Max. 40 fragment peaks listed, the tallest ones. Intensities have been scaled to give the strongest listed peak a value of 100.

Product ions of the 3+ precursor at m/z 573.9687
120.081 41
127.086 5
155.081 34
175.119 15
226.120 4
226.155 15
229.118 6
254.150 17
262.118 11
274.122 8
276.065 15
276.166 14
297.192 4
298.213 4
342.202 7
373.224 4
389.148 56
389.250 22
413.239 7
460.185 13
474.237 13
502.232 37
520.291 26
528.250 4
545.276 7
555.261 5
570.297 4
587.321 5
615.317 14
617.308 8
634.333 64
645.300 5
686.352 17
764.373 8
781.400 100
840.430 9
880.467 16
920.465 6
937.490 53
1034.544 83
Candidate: IC[Carbamidomethyl]DLIAPGVFNMLTR (secure)
Molecular formula: C76H126N20O21S2
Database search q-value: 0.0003
Species: Nematostella vectensis
Precursor neutral mass: 1718.884 Da
Assigned peaks:
- 120.081: immonium F
- 127.086: internal-PG-CO
- 155.081: internal-PG
- 175.119: y1
- 226.120: internal-APG
- 229.118: internal-DL
- 254.150: internal-PGV
- 262.118: internal-FN
- 274.122: b2
- 276.065: internal-C[Carbamidomethyl]D
- 276.166: y2
- 298.213: internal-LIA
- 342.202: internal-DLI
- 389.148: b3
- 389.250: y3
- 413.239: internal-DLIA
- 474.237: a4
- 502.232: b4
- 520.291: y4
- 587.321: a5
- 615.317: b5
- 617.308: y5-NH3
- 634.333: y5
- 686.352: b6
- 764.373: y6-NH3
- 781.400: y6
- 840.430: b8
- 880.467: y7
- 920.465: y8-NH3
- 937.490: y8
- 1034.544: y9

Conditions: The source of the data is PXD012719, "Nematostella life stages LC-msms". The sample comes from Nematostella vectensis. The peptides come from proteins digested with trypsin. The instrument in this experiment was Q Exactive. Note that fragments of known charge are reported as if singly charged.